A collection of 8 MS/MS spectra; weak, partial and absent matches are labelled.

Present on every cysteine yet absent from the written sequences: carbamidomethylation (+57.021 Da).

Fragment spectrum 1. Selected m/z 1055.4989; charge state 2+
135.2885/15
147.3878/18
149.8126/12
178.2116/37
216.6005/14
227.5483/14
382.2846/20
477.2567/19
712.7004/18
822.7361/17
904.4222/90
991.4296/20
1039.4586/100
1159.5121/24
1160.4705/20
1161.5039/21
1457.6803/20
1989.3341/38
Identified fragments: none
Interpretation: no confident match

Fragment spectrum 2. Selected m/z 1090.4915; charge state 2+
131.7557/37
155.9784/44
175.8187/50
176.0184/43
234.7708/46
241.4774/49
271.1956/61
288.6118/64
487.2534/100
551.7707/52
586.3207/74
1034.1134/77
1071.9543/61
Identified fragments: y5 = 586.3207
Interpretation: IGMDEKMQCILCDWAGPR
Estimated confidence: 50%

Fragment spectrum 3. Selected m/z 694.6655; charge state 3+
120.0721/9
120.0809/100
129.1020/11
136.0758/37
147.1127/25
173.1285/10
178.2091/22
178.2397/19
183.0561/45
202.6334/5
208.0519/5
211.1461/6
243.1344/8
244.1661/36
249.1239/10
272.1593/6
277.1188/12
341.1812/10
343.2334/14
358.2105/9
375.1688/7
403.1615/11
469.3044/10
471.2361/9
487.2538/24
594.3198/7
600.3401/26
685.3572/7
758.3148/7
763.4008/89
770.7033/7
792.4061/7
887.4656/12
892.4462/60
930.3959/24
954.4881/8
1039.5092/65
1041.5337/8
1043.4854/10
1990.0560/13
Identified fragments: none
Interpretation: unassigned

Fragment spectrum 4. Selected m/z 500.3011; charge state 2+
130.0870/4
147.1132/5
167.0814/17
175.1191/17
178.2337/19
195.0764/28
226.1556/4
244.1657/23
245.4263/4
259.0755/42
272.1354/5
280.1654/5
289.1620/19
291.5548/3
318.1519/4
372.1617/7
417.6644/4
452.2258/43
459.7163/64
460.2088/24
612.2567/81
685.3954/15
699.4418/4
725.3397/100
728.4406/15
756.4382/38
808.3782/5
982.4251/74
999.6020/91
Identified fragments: none
Interpretation: unidentified

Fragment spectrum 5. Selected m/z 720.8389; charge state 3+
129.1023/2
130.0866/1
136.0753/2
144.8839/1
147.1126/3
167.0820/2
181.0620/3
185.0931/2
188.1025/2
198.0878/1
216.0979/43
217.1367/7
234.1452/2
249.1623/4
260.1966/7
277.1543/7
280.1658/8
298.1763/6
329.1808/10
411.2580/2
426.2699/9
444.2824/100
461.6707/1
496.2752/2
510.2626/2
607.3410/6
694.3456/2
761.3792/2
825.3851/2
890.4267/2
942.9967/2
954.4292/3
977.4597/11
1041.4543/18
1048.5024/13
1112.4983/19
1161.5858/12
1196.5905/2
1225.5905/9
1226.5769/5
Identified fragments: none
Interpretation: not identified

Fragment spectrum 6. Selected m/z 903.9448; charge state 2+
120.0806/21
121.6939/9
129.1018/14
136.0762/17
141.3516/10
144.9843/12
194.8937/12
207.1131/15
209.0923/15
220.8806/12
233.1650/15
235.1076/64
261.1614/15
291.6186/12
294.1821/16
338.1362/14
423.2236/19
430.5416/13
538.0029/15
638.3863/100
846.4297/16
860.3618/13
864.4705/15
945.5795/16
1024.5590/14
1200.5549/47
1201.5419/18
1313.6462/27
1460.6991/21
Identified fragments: none
Interpretation: unknown

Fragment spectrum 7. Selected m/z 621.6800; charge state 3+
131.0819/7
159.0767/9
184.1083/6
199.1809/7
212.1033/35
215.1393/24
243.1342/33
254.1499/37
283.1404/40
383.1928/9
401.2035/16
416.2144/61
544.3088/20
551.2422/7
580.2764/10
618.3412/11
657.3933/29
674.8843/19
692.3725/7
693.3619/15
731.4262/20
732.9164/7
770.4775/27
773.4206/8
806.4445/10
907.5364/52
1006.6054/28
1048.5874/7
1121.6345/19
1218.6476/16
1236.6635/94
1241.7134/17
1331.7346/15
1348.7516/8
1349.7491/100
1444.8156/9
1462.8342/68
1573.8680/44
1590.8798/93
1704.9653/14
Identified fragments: none
Interpretation: not identified

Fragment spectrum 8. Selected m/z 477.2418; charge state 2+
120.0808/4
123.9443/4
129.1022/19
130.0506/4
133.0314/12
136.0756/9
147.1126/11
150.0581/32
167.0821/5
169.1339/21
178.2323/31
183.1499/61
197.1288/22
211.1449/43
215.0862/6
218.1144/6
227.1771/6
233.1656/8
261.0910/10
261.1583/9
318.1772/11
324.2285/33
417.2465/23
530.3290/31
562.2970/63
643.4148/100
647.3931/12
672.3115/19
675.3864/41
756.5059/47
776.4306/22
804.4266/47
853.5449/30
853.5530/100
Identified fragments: none
Interpretation: no reliable match

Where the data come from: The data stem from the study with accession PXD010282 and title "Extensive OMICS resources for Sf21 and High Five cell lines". Organisms in this study: Spodoptera frugiperda and Trichoplusia ni. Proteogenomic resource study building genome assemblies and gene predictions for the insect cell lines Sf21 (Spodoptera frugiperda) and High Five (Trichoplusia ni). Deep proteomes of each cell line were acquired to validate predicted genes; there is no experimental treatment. Protease for the digest: trypsin. Where isotope peaks gave a fragment's charge, it was converted to its singly charged m/z.